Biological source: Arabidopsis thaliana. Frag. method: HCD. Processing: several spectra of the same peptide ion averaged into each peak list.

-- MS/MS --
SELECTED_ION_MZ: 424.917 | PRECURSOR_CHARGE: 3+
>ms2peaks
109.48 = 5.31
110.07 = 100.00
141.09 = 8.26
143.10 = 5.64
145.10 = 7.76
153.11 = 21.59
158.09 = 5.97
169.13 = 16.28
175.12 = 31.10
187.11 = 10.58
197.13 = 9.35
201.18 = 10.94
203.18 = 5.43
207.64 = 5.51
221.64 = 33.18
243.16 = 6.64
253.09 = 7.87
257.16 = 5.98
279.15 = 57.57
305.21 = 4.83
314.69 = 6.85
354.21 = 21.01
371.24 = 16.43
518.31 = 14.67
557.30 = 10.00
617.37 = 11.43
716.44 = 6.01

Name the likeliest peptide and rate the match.
[iTRAQ8plex]-HDVVFPVR
Certainty: 99%

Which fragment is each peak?
110.07 H immonium | 158.09 y1-17 | 169.13 int(PV-28) | 175.12 y1 | 197.13 int(PV) | 221.64 b1(2+) | 257.16 y2-17 | 279.15 b2(2+) | 305.21 whole tag | 354.21 y3-17 | 371.24 y3 | 518.31 y4 | 557.30 b2 | 617.37 y5 | 716.44 y6

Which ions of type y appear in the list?
y1, y3, y4, y5 and y6.

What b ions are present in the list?
b1 and b2.

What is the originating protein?
Alpha-glucan phosphorylase 2, cytosolic (PHS2, Q9SD76), residues 197 to 204.